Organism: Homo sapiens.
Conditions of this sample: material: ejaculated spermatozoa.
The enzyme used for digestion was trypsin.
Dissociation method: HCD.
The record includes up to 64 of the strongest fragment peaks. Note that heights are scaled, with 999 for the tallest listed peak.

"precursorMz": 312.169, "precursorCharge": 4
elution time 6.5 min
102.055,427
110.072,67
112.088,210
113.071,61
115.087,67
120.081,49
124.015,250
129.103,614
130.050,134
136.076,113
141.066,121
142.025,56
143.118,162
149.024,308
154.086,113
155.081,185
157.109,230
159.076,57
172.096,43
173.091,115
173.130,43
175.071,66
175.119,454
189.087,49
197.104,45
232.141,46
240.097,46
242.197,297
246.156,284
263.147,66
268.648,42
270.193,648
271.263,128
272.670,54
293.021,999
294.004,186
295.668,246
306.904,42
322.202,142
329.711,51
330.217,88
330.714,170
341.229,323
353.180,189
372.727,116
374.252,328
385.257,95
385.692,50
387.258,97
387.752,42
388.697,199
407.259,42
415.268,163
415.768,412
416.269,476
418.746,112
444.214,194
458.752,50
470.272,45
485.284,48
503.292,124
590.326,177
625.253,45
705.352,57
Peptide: RLAEADSEKAR
Assignment confidence: firm
Formula: C50H88N18O19
Calculated mass: 1244.6473 Da
Share of listed intensity explained: 41%
Cleavages seen: 9 of 10
From protein: Outer dense fiber protein 2 (ODF2, Q5BJF6)
Protein's organism: Homo sapiens
Residues the ladder does not order: R1-L2
Peak identities:
102.055,427 <E immonium>
110.072,67 <none>
112.088,210 <R-17 immonium>
113.071,61 <none>
115.087,67 <none>
120.081,49 <none>
124.015,250 <none>
129.103,614 <none>
130.050,134 <none>
136.076,113 <none>
141.066,121 <none>
142.025,56 <none>
143.118,162 <none>
149.024,308 <none>
154.086,113 <none>
155.081,185 <none>
157.109,230 <y1-18>
159.076,57 <none>
172.096,43 <none>
173.091,115 <none>
173.130,43 <none>
175.071,66 <none>
175.119,454 <y1>
189.087,49 <none>
197.104,45 <none>
232.141,46 <none>
240.097,46 <none>
242.197,297 <a2>
246.156,284 <y2>
263.147,66 <none>
268.648,42 <none>
270.193,648 <b2>
271.263,128 <none>
272.670,54 <none>
293.021,999 <none>
294.004,186 <none>
295.668,246 <y5(2+)>
306.904,42 <none>
322.202,142 <none>
329.711,51 <none>
330.217,88 <none>
330.714,170 <none>
341.229,323 <b3>
353.180,189 <y6(2+)>
372.727,116 <none>
374.252,328 <y3>
385.257,95 <none>
385.692,50 <none>
387.258,97 <none>
387.752,42 <none>
388.697,199 <y7(2+)>
407.259,42 <none>
415.268,163 <none>
415.768,412 <none>
416.269,476 <none>
418.746,112 <none>
444.214,194 <y8-18(2+)>
458.752,50 <none>
470.272,45 <b4>
485.284,48 <y4-18>
503.292,124 <y4>
590.326,177 <y5>
625.253,45 <none>
705.352,57 <y6>